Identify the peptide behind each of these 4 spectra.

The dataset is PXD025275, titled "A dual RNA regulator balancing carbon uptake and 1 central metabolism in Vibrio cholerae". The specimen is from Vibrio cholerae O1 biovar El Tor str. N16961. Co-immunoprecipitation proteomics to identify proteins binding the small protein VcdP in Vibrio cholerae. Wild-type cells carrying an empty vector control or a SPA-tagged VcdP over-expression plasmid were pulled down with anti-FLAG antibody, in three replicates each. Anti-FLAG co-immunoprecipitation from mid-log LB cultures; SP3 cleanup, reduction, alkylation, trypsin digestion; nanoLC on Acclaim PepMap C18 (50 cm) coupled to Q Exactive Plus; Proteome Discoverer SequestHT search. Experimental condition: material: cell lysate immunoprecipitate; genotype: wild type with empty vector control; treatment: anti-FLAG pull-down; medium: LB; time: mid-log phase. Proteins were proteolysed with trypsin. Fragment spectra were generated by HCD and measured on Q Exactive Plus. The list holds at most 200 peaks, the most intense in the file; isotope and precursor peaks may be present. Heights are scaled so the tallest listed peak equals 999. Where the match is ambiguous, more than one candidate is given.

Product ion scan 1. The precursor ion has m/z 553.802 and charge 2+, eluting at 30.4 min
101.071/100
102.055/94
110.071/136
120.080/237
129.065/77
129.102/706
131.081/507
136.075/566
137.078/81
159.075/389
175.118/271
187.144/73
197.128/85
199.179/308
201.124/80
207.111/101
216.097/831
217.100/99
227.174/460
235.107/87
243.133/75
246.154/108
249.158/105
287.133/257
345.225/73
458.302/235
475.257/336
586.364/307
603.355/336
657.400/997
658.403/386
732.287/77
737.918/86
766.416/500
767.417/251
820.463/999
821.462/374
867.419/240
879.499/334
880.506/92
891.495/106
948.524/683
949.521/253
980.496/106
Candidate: SAGAYAQLVAR (99%)
Protein's organism: Vibrio cholerae
Order taken from the database: S1-A2
Labelled peaks:
mz,ion
101.071,imm Q
129.065,internal AG
131.081,a2
136.075,imm Y
137.078,imm Y iso1
159.075,b2
175.118,y1
207.111,internal AY-CO
216.097,b3
217.100,b3 iso1
235.107,internal AY
246.154,y2
287.133,b4
345.225,y3
458.302,y4
586.364,y5
657.400,y6
658.403,y6 iso1
820.463,y7
821.462,y7 iso1
891.495,y8
948.524,y9
949.521,y9 iso1

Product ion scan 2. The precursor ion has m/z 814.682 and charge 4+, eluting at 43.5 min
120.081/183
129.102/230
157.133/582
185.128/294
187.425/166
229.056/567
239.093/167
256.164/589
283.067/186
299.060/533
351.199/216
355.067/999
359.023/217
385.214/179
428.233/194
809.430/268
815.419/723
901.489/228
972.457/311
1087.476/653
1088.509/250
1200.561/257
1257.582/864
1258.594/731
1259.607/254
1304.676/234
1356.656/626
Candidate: AIALEELQQHAVALGANAVVGIDLDYETFGK (90%)
Protein's organism: Vibrio cholerae
Order taken from the database: A1-I2, L4-V19, L24-T28, F29-K31
Labelled peaks:
mz,ion
120.081,imm F
129.102,y1-H2O
157.133,a2
185.128,b2
256.164,b3
351.199,y3
972.457,y8
1087.476,y9
1200.561,y10
1257.582,y11
1258.594,y11 iso1
1259.607,y11 iso2
1356.656,y12

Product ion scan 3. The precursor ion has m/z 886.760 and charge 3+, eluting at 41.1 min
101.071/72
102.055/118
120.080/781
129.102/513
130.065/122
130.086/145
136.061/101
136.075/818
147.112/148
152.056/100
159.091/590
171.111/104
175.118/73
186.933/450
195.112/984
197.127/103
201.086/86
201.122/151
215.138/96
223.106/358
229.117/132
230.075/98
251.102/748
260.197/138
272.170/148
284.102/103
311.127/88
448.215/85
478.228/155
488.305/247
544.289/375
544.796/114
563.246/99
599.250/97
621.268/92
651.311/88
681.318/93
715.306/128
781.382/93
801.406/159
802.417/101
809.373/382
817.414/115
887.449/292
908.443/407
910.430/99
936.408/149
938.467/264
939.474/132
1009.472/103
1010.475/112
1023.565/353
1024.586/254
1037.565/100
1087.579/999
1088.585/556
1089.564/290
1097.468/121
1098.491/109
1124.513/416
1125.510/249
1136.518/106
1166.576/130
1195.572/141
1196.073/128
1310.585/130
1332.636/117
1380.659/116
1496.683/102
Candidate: KGDFDFVVTDWNM[Oxidation]PGM[Oxidation]QGIDLLK (90%)
Protein's organism: Vibrio cholerae
Order taken from the database: K1-F4, F6-V7, N12-M13, P14-I19, D20-L21
Labelled peaks:
mz,ion
101.071,imm Q
120.080,imm F
129.102,y1-H2O
130.086,y1-NH3
147.112,y1
159.091,imm W
260.197,y2
448.215,b4
488.305,y4
544.289,y10^2
544.796,y10^2 iso1
563.246,b5
781.382,a7
809.373,b7
908.443,b8
1009.472,b9
1010.475,b9 iso1
1087.579,y10
1088.585,y10 iso1
1124.513,b10
1125.510,b10 iso1
1310.585,b11

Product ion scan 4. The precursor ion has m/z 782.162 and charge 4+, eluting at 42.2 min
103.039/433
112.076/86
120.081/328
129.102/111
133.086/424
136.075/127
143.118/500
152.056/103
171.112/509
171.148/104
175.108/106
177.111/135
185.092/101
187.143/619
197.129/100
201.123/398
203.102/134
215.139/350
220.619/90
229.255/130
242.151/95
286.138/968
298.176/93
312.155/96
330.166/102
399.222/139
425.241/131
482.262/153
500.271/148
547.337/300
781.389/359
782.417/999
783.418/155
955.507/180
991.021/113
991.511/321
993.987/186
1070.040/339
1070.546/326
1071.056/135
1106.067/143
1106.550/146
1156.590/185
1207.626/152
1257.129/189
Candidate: GLDITITTTAGTDEEGRALLAAFNFPFRK (90%)
Protein's organism: Vibrio cholerae
Order taken from the database: G1-L2, T7-A10, G11-T12, D13-A22, F23-F25, P26-K29
Labelled peaks:
mz,ion
120.081,imm F
129.102,y1-H2O
143.118,a2
171.112,b2
175.108,internal TT-CO
185.092,internal TT-H2O
187.143,internal IT-CO
197.129,internal IT-H2O
203.102,internal TT
215.139,internal IT
286.138,b3
312.155,internal DIT-H2O
330.166,internal DIT
399.222,b4
482.262,b5-H2O
500.271,b5
547.337,y4
955.507,y7
991.021,y17^2
1070.040,y19^2
1070.546,y19^2 iso1
1071.056,y19^2 iso2
1207.626,b24-H2O^2
1257.129,y23^2